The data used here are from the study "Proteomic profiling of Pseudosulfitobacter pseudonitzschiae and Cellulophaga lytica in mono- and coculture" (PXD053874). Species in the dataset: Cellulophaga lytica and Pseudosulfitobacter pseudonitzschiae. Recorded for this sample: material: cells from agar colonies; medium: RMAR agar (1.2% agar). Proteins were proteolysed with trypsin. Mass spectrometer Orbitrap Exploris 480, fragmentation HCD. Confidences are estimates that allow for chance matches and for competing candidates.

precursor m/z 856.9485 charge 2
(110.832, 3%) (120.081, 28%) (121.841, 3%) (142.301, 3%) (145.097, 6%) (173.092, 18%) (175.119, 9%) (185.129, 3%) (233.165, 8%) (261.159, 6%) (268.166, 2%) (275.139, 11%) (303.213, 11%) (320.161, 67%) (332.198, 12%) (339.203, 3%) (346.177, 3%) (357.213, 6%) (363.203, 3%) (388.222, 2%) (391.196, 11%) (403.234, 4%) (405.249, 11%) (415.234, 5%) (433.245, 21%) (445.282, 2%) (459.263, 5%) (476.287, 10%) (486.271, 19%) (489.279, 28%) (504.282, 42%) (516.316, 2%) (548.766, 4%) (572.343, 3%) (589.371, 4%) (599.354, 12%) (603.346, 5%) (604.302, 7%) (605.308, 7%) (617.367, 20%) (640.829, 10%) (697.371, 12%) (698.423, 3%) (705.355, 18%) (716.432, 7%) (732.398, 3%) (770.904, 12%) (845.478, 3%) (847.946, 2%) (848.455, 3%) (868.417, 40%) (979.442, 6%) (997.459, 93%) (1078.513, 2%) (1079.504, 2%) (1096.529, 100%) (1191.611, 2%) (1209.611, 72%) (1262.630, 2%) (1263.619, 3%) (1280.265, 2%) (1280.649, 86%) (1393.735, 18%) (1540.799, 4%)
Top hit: TAFIALVEYTDGEKR - confident, 99%
Modifications: none | Formula: C77H121N19O25 | Monoisotopic mass: 1711.8781 Da | Mass error: +2.5 ppm | Share of listed intensity explained: 92% | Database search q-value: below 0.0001 | Source protein: Large ribosomal subunit protein uL2 (rplB, F0REZ5) | Location: 88-102 | Precursor neutral mass: 1711.882 Da | Order not fixed by the main ion series: T1-A2, G12-E13
Ion assignments: 120.081 = imm(F) | 145.097 = a2+ | 173.092 = b2+ | 175.119 = y1+ | 185.129 = internal IA | 233.165 = internal FI-CO | 261.159 = internal FI | 303.213 = y2+ | 320.161 = b3+ | 332.198 = internal AFI | 403.234 = internal AFIA | 405.249 = a4+ | 415.234 = b4-H2O+ | 433.245 = b4+ | 445.282 = internal FIAL | 476.287 = a5+ | 486.271 = b5-H2O+ | 489.279 = y4+ | 504.282 = b5+ | 548.766 = y9++ | 589.371 = a6+ | 599.354 = b6-H2O+ | 604.302 = y5+ | 605.308 = y10++ | 617.367 = b6+ | 640.829 = y11++ | 697.371 = y12++ | 698.423 = b7-H2O+ | 705.355 = y6+ | 716.432 = b7+ | 770.904 = y13++ | 845.478 = b8+ | 847.946 = precursor-H2O++ | 848.455 = precursor-H2O++ isotope | 868.417 = y7+ | 979.442 = y8-H2O+ | 997.459 = y8+ | 1078.513 = y9-H2O+ | 1079.504 = y9-NH3+ | 1096.529 = y9+ | 1191.611 = y10-H2O+ | 1209.611 = y10+ | 1262.630 = y11-H2O+ | 1263.619 = b12-H2O+ | 1280.649 = y11+ | 1393.735 = y12+ | 1540.799 = y13+